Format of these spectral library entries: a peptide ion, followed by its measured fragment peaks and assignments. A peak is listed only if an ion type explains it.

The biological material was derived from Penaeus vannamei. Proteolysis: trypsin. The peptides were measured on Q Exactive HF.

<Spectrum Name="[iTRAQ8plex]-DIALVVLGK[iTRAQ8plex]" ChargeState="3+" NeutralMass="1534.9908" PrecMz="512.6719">
<mz>420.235 451.315 508.337 533.319 604.362 621.423 717.443 816.512</mz>
<h>446 549 1000 514 676 319 851 510</h>
<assignment>"b1" "y1" "y2" "b2" "b3" "y3" "b4" "b5"</assignment>
</Spectrum>
Estimated confidence: 99%